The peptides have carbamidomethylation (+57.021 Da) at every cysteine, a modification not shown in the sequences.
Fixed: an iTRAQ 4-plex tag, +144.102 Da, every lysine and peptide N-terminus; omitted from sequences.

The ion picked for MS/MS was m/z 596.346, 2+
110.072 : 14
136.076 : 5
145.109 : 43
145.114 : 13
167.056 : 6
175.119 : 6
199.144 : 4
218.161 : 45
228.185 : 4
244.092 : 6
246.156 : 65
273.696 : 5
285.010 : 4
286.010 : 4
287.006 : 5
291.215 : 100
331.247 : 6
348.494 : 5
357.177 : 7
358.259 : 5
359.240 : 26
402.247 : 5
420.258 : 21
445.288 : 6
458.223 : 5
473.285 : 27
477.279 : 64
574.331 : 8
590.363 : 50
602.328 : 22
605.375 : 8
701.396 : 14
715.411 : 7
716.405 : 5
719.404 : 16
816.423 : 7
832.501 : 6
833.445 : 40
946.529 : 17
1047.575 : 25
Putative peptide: TINELGEK [0.99]
Matched intensity: 82%
Bond coverage: 7 of 7
From protein: Dihydrolipoyllysine-residue succinyltransferase component of 2-oxoglutarate dehydrogenase complex, mitochondrial (Dlst, Q9D2G2)
Location: 347-354
Organism: Mus musculus
Explained peaks: tag ion = 145.109, a(1) = 218.161, internal NE = 244.092, b(1) = 246.156, y(1) = 291.215, a(2) = 331.247, internal INE = 357.177, b(2) = 359.240, y(2)-H2O = 402.247, y(2) = 420.258, a(3) = 445.288, b(3) = 473.285, y(3) = 477.279, a(4) = 574.331, y(4) = 590.363, b(4) = 602.328, y(5)-H2O = 701.396, b(5) = 715.411, y(5) = 719.404, y(6)-NH3 = 816.423, y(6) = 833.445, y(7) = 946.529

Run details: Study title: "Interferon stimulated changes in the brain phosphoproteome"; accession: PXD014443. Biological source: Mus musculus. Proteins were subjected to digestion with trypsin. Instrument = Q Exactive.